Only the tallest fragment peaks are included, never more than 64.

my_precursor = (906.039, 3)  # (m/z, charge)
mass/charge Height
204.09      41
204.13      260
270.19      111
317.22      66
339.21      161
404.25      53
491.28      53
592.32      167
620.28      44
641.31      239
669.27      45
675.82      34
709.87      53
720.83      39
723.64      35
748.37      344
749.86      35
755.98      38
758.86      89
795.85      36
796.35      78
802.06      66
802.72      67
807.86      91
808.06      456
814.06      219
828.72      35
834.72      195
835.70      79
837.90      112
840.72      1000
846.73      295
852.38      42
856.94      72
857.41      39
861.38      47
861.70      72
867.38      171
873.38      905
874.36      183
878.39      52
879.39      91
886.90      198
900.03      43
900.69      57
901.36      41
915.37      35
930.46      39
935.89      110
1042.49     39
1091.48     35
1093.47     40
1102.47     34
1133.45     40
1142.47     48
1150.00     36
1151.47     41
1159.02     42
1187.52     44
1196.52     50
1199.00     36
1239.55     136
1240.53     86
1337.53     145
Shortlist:
#1 RLS[Phospho]GGSHSYGGES[Phospho]PRLS[Phospho]PC[Carbamidomethyl]SSIGK - medium
#2 RLSGGS[Phospho]HSYGGES[Phospho]PRLS[Phospho]PC[Carbamidomethyl]SSIGK - very low
#3 RLSGGSHS[Phospho]YGGES[Phospho]PRLS[Phospho]PC[Carbamidomethyl]SSIGK - very low
Positional isomers that this scan does not fully resolve.
Neutral mass: 2715.095 Da
Annotation under the best match:
y(2) 204.13
b(2) 270.19
y(3) 317.22
b(3)-98 339.21
y(4) 404.25
y(5) 491.28
y(11)-98^2 592.32
y(11)^2 641.31
b(13)-98^2 669.27
y(12)-98^2 675.82
y(7) 748.37
b(15)-98^2 795.85
b(16)-98^2 852.38
prec-98^3 873.38
prec-18^3 900.03
y(8) 915.37
y(9)-98 930.46
b(17)-98^2 935.89
y(21)-98^2 1091.48
b(21)-98^2 1151.47
b(13)-98 1337.53

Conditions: The sample was obtained from Homo sapiens. The sample: strain: Jurkat (CD22BBz CAR clone) co-incubated with NALM6; material: cells; time: 15 min co-incubation; extract: phosphopeptides (TiO2 and Fe-NTA enrichment); fraction: high pH fraction 5. Enzymatic digestion was performed using trypsin. These are HCD spectra acquired on Q Exactive HF-X.